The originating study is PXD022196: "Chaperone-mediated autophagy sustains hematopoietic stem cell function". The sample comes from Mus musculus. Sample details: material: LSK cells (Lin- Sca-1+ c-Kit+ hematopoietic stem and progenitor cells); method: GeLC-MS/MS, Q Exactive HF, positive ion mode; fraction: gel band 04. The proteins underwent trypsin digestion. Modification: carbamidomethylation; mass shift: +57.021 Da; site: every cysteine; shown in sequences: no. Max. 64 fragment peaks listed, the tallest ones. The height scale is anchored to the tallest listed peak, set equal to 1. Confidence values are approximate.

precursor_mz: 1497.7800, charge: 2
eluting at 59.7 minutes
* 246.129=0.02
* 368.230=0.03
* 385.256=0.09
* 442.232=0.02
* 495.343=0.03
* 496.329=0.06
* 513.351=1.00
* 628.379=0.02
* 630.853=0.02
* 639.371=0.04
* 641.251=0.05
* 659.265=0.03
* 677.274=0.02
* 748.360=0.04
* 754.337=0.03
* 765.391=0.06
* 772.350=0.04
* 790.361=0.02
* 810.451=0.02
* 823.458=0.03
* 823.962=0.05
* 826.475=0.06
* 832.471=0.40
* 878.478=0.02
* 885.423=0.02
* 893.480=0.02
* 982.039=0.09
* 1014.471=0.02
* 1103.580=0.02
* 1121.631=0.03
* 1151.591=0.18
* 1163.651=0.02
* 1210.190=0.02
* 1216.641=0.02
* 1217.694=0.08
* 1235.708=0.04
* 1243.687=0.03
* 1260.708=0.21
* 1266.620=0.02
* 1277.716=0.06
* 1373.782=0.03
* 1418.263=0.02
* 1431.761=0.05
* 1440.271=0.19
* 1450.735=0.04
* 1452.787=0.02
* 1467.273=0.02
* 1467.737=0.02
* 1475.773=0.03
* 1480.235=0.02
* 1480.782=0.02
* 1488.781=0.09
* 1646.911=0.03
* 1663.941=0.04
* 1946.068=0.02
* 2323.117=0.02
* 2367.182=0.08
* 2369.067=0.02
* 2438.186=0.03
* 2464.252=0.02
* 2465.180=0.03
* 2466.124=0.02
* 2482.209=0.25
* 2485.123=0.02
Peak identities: 513.351 (y_4), 832.471 (y_14^2), 2482.209 (b_24), 1260.708 (y_22^2), 1440.271 (y_27^2), 385.256 (y_3), 1488.781 (prec-18^2), 982.039 (y_17^2), 2367.182 (b_23), 496.329 (y_4-17), 826.475 (y_7), 1277.716 (y_11), 1431.761 (y_27-17^2), 823.962 (y_14-17^2), 772.350 (b_9-18), 1663.941 (y_14), 495.343 (y_4-18), 659.265 (b_8-18), 1373.782 (y_12-17), 1646.911 (y_14-17), 2465.180 (b_24-17), 368.230 (y_3-17), 823.458 (y_14-18^2), 628.379 (y_5), 1163.651 (y_10-17), 885.423 (b_10-18), 442.232 (PTDK internal), 1014.471 (b_11-18), 677.274 (b_8), 790.361 (b_9), 1946.068 (y_17-17), 1210.190 (y_21^2)
Best candidate: DGSASGTTLLEALDCILPPTRPTDKPLR (high, 90%)
Mods: only the fixed ones | Elemental formula: C128H216N36O44S | Explained intensity: 75% | Cleavages seen: 12 of 27 | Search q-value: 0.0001 | Source protein: Elongation factor 1-alpha 1 (Eef1a1, P10126) | Observed mass: 2993.545 Da | Residues the ladder does not order: G2-G6, L10-E11, A12-D14, C15-L17, P18-R21, P22-T23, P26-R28